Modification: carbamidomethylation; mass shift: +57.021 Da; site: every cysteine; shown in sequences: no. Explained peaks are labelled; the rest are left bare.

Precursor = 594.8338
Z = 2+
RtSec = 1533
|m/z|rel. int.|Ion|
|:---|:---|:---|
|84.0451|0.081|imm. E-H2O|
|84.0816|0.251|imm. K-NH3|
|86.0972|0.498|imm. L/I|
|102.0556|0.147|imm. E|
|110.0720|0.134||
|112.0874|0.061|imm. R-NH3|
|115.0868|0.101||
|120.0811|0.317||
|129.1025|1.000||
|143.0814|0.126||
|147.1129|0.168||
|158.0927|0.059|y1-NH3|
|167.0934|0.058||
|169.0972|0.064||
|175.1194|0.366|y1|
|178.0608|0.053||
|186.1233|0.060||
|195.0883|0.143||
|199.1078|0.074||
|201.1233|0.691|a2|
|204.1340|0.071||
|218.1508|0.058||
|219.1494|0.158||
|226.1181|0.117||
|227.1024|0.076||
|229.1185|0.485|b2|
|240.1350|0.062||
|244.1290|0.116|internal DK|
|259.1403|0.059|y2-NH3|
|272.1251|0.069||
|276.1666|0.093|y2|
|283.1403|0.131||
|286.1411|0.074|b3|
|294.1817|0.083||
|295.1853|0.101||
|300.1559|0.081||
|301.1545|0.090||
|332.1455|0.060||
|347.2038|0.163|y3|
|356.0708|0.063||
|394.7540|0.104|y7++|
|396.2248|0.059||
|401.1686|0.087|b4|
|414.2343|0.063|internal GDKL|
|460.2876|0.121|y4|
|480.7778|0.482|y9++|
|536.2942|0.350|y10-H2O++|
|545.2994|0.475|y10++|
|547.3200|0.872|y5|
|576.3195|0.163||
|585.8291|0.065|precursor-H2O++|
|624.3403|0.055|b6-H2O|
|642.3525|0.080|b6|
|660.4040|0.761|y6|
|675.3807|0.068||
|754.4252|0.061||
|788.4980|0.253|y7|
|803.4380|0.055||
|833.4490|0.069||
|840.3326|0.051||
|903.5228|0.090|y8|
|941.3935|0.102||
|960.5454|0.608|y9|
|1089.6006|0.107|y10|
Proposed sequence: VEGDKLSLATR
How sure: 99%
Elemental formula: C50H89N15O18
Bond coverage: 10 of 10
From protein: Phosphoglycerate kinase (pgk, Q1D8J0)
Location: 239-249
Species: Myxococcus xanthus
Residues the ladder does not order: none

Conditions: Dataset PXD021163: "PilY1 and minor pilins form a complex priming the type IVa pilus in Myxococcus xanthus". Taxonomy: Myxococcus xanthus DK 1622. Experimental condition: strain: DK1622 derivative. Proteins were proteolysed with trypsin. Mass spectrometer: Q Exactive.